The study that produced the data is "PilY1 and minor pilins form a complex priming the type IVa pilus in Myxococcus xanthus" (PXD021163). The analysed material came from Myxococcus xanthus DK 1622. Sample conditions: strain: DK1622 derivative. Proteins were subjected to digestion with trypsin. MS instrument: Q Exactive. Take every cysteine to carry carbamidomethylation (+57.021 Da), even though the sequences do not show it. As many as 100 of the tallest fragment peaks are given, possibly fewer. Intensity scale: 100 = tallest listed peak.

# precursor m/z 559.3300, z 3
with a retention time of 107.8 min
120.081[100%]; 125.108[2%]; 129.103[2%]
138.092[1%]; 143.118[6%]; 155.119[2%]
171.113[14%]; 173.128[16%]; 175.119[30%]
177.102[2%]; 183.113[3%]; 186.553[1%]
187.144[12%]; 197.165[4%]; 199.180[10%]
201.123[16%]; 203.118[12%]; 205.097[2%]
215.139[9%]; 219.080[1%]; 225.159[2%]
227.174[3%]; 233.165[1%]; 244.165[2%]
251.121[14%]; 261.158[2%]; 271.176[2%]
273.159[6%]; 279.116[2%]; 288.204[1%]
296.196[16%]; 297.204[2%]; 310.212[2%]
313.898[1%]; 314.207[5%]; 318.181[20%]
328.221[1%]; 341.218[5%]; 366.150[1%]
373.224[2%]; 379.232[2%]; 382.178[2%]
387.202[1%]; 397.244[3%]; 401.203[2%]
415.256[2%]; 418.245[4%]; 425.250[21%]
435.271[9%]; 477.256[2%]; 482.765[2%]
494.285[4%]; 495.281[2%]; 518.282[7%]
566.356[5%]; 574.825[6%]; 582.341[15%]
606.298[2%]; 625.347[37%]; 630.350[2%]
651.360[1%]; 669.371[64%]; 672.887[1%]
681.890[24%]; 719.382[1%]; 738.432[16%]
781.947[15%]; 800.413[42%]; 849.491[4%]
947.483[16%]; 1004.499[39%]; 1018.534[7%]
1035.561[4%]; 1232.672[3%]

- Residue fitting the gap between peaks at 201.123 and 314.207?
  Here the gap is 113.084, a match for leucine or isoleucine (L/I) with its residue mass of 113.084.

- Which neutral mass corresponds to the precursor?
  1674.968 Da = 3 × (m/z − 1.00728).

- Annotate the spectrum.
  173.13 -> a2; 175.12 -> y1; 183.11 -> b2-H2O; 201.12 -> b2; 296.20 -> b3-H2O; 310.21 -> internal-LIT-H2O; 314.21 -> b3; 328.22 -> internal-LIT; 401.20 -> internal-TIAD; 415.26 -> internal-SLIT; 425.25 -> y6(2+); 477.26 -> y3-NH3; 482.77 -> y7(2+); 494.29 -> y3; 518.28 -> y8(2+); 574.83 -> y9(2+); 606.30 -> y4-NH3; 625.35 -> y10(2+); 672.89 -> y11-H2O(2+); 681.89 -> y11(2+); 719.38 -> y5-NH3; 738.43 -> y12(2+); 781.95 -> y13(2+); 849.49 -> y6; 947.48 -> y7-NH3; 1018.53 -> y8-NH3; 1035.56 -> y8; 1232.67 -> y10-NH3

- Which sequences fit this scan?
  LSLITIADLIEYRR 99%
Probably mixed in: LGFMSFFIR, 2+, precursor 559.30. Ions: 171.11 -> b2; 288.20 -> y2; 318.18 -> b3; 435.27 -> y3; 582.34 -> y4; 669.37 -> y5; 800.41 -> y6; 1004.50 -> y8